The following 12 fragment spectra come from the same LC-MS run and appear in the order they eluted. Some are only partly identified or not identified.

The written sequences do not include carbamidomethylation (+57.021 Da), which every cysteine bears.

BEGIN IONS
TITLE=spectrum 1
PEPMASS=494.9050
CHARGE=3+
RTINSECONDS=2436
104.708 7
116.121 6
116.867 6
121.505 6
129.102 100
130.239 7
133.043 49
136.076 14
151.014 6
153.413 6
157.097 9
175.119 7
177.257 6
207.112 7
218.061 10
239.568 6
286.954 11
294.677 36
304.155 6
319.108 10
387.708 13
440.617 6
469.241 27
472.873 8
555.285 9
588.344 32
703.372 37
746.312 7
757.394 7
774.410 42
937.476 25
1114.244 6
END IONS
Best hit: GVCGTAYAN[Deamidated]GKVER, probability 99%
Backbone bonds with an ion: 7 of 13; Taxon: Bacillus subtilis; Observed mass: 1481.693 Da
Fragment assignments: 129.102 [a2], 133.043 [Imm-C(cam)], 136.076 [Imm-Y], 157.097 [b2], 175.119 [y1], 218.061 [int CG], 294.677 [y5^2+], 319.108 [int CGT], 387.708 [y7^2+], 469.241 [y8^2+], 555.285 [y10^2+], 588.344 [y5], 703.372 [y6], 774.410 [y7], 937.476 [y8]

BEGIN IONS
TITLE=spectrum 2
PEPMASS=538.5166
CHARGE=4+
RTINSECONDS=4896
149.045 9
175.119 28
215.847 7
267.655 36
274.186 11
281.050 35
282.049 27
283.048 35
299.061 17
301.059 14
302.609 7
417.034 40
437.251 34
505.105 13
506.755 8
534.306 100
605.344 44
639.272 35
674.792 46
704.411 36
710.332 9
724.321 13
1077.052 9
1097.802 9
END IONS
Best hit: PSVESFELDHNAVVAPYVR plus a sodium ion in place of a proton (+21.982 Da), site not determined, probability 40%
Observed mass: 2150.037 Da
Fragment assignments: 175.119 [y1], 267.655 [y4^2+], 274.186 [y2], 437.251 [y3], 534.306 [y4], 605.344 [y5], 639.272 [b11^2+], 674.792 [b12^2+], 704.411 [y6], 724.321 [b13^2+]

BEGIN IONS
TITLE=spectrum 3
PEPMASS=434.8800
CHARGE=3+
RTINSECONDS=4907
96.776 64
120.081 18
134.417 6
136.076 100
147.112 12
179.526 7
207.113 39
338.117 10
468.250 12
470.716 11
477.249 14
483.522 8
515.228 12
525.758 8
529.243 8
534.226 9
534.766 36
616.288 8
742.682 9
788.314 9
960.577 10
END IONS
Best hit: AYDVSEAVALVK and a calcium ion in place of two protons (+37.947 Da), position not fixed by the fragments, probability 40%
Observed mass: 1301.618 Da
Fragment assignments: 136.076 [Imm-Y], 147.112 [y1], 207.113 [a2], 468.250 [y9-H2O^2+], 477.249 [y9^2+], 525.758 [y10-H2O^2+], 534.766 [y10^2+], 616.288 [y11^2+]

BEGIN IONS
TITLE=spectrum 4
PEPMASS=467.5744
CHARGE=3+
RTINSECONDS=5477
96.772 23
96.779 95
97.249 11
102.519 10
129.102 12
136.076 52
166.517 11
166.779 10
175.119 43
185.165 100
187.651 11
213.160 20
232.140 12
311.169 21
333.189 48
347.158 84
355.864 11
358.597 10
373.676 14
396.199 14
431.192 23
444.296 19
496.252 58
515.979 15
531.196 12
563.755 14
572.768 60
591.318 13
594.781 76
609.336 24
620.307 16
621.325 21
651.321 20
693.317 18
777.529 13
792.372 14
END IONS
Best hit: VILVDDVLYTGR + a calcium ion in place of two protons (+37.947 Da) (site open), probability 90%
Taxon: Bacillus subtilis; Observed mass: 1399.701 Da
Fragment assignments: 136.076 [Imm-Y], 175.119 [y1], 185.165 [a2], 213.160 [b2], 232.140 [y2], 333.189 [y3], 431.192 [y7^2+], 496.252 [y4], 591.318 [y5-H2O], 594.781 [y10^2+], 609.336 [y5], 651.321 [y11^2+], 693.317 [b6], 792.372 [b7]

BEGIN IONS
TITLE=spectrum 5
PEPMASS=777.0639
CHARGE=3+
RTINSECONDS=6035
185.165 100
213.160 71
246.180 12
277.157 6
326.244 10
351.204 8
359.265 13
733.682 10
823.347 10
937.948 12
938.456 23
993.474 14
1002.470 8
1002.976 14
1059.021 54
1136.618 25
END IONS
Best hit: VLLEN[Deamidated]EEDHLSAEDVYLLVK, probability 80%
Observed mass: 2328.170 Da
Fragment assignments: 185.165 [a2], 213.160 [b2], 246.180 [y2], 326.244 [b3], 359.265 [y3], 937.948 [y16^2+], 938.456 [y16^2+ isotope], 993.474 [y17-H2O^2+], 1002.470 [y17^2+], 1002.976 [y17^2+ isotope], 1059.021 [y18^2+], 1136.618 [y10]

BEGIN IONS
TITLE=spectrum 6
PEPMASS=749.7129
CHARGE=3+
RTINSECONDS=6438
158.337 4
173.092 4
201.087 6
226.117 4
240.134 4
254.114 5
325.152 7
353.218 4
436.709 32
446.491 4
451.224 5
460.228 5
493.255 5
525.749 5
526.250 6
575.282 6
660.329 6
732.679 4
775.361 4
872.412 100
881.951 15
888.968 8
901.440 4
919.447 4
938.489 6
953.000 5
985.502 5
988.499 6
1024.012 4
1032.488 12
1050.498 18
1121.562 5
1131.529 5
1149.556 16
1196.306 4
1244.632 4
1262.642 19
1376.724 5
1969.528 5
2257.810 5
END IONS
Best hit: EAAAQAEIIMVLLPDEQQQK, carrying a sodium ion in place of a proton (+21.982 Da) at an undetermined site, probability 90%
Taxon: Bacillus subtilis; Observed mass: 2246.117 Da
Fragment assignments: 173.092 [a2], 201.087 [b2], 254.114 [b3-H2O], 325.152 [b4-H2O], 436.709 [y7^2+], 493.255 [y8^2+], 660.329 [y5], 775.361 [y6], 872.412 [y7], 888.968 [y15^2+], 901.440 [b9-H2O], 919.447 [b9], 953.000 [y16^2+], 985.502 [y8], 988.499 [y17^2+], 1024.012 [y18^2+], 1032.488 [b10-H2O], 1050.498 [b10], 1121.562 [a11], 1131.529 [b11-H2O], 1149.556 [b11], 1244.632 [b12-H2O], 1262.642 [b12]

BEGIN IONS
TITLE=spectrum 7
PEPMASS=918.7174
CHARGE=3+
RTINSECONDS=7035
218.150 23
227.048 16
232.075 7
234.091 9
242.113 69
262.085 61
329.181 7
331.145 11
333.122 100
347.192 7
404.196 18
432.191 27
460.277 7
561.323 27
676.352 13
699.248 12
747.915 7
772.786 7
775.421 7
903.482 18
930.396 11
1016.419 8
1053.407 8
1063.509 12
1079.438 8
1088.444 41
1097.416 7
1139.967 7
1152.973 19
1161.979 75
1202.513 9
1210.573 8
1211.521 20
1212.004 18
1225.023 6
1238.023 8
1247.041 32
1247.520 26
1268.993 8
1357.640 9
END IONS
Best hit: TCAVFGSGDTAYEFFCGAVDTLEAK and a calcium ion in place of two protons (+37.947 Da), position not fixed by the fragments, probability 90%
Taxon: Bacillus subtilis; Observed mass: 2753.130 Da
Fragment assignments: 218.150 [y2], 232.075 [int CA], 234.091 [a2], 262.085 [b2], 329.181 [y3-H2O], 331.145 [int CAV], 333.122 [b3], 347.192 [y3], 404.196 [a4], 432.191 [b4], 460.277 [y4], 561.323 [y5], 676.352 [y6], 775.421 [y7], 903.482 [y9], 930.396 [y16^2+], 1016.419 [y18^2+], 1063.509 [y10], 1079.438 [y20-H2O^2+], 1088.444 [y20^2+], 1152.973 [y21-H2O^2+], 1161.979 [y21^2+], 1202.513 [y22-H2O^2+], 1210.573 [y11], 1211.521 [y22^2+], 1238.023 [y23-H2O^2+], 1247.041 [y23^2+], 1357.640 [y12]

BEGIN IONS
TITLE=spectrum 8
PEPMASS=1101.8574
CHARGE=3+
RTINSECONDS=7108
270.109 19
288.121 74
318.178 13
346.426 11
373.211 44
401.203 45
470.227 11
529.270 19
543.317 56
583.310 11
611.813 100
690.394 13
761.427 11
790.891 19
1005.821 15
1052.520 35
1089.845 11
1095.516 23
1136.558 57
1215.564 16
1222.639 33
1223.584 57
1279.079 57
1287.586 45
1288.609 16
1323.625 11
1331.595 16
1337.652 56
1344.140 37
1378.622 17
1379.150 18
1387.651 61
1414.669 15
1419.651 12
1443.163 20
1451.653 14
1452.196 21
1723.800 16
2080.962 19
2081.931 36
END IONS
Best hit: no confident match
Observed mass: 3302.550 Da

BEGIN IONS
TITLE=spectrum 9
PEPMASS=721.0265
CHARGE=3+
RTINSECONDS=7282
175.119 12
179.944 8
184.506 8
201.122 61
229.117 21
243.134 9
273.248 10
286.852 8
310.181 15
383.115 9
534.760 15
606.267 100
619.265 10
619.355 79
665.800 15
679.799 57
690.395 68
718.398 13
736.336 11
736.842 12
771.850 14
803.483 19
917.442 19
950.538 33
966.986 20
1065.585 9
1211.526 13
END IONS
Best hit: DIVFGIEQGVDFIAPSFIR with a calcium ion in place of two protons (+37.947 Da) (unlocalised), probability 40%
Observed mass: 2160.058 Da
Fragment assignments: 175.119 [y1], 201.122 [a2], 229.117 [b2], 310.181 [y5^2+], 619.355 [y5], 690.395 [y6], 803.483 [y7], 917.442 [y16^2+], 950.538 [y8], 966.986 [y17^2+], 1065.585 [y9], 1211.526 [b11]

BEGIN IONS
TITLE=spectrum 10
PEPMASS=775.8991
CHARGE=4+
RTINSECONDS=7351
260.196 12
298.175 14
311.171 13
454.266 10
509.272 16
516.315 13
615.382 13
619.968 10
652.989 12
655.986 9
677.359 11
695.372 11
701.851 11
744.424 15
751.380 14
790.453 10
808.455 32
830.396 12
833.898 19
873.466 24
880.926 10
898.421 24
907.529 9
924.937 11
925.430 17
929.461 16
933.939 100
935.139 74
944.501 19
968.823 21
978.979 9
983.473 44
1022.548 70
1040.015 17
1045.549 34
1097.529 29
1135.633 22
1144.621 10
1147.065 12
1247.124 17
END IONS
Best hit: VPTPNVSLVDLVAELNQEVTAEEVNAALK and a calcium ion in place of two protons (+37.947 Da), position not fixed by the fragments, probability 90%
Taxon: Bacillus subtilis; Observed mass: 3099.567 Da
Fragment assignments: 260.196 [y2], 298.175 [b3], 311.171 [int PNV], 509.272 [b5], 516.315 [y5], 615.382 [y6], 677.359 [b7-H2O], 695.372 [b7], 744.424 [y7], 808.455 [b8], 873.466 [y8], 898.421 [y16^2+], 907.529 [b9], 924.937 [y17-H2O^2+], 925.430 [y17-NH3^2+], 933.939 [y17^2+], 944.501 [y9], 983.473 [y18^2+], 1022.548 [b10], 1040.015 [y19^2+], 1045.549 [y10], 1097.529 [y20^2+], 1135.633 [b11], 1144.621 [y11], 1147.065 [y21^2+], 1247.124 [y23^2+]

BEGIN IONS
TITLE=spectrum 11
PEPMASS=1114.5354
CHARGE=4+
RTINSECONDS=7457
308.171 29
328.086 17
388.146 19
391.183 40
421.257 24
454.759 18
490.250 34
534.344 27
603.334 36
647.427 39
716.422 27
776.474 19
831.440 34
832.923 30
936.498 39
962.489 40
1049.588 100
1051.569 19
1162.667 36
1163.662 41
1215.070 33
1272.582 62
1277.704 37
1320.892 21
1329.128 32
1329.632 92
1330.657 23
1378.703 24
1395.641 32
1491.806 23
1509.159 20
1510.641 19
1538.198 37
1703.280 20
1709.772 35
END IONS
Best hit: IGHLLIECILDTGNDMIDGFIMRDPGSYDDIMDILVDEK selected as M+3, probability 98%
Backbone bonds with an ion: 21 of 38; Taxon: Bacillus subtilis; Observed mass: 4454.112 Da (M+3 peak)
Fragment assignments: 308.171 [b3], 388.146 [int DTGN], 391.183 [y3], 421.257 [b4], 490.250 [y4], 534.344 [b5], 603.334 [y5], 647.427 [b6], 716.422 [y6], 776.474 [b7], 831.440 [y7], 832.923 [b15^2+], 936.498 [b8], 962.489 [y8], 1049.588 [b9], 1162.667 [b10], 1163.662 [b10 isotope], 1215.070 [y21^2+], 1272.582 [y22^2+], 1277.704 [b11], 1329.128 [y23^2+], 1329.632 [y23^2+ isotope], 1509.159 [y26^2+], 1709.772 [y15]

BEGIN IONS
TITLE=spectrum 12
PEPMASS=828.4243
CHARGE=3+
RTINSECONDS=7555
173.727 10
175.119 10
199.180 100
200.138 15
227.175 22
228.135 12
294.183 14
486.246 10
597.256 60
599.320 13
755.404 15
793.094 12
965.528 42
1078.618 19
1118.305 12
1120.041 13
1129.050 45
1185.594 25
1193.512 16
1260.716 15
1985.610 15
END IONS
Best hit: ILDDNQELVDIVITETQVLFK + a calcium ion in place of two protons (+37.947 Da) (site open), probability 40%
Observed mass: 2482.251 Da
Fragment assignments: 199.180 [a2], 200.138 [int QV-CO], 227.175 [b2], 228.135 [int QV], 294.183 [y2], 965.528 [y8], 1078.618 [y9], 1120.041 [y19-H2O^2+], 1129.050 [y19^2+], 1185.594 [y20^2+], 1193.512 [b10]

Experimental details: Organisms in this study: Escherichia coli and Bacillus subtilis subsp. subtilis 6051-HGW. Benchmark for protein-based stable isotope probing: Escherichia coli and Bacillus subtilis pure cultures were grown to saturation labeling with glucose in which 0 to 10% was replaced by single-carbon labeled 13C2 glucose (eight levels, triplicate cultures). Proteomes were measured to test algorithms estimating 13C content of peptides. Cell pellets lysed in SDS/DTT buffer at 95 °C, FASP tryptic digestion; 400-800 ng peptides on C18 precolumn and 50 cm PepMap C18 column, 140 min gradient, Q Exactive Plus, MS1 resolution 70,000, data-dependent MS/MS. Conditions of this sample: strain: ATCC 6051; material: cells; medium: Bacillus minimal medium with glucose; treatment: glucose-2-13C labeling; dose: 0% 13C2 glucose (natural abundance). The peptides result from digestion with trypsin. Acquisition: HCD on Q Exactive Plus.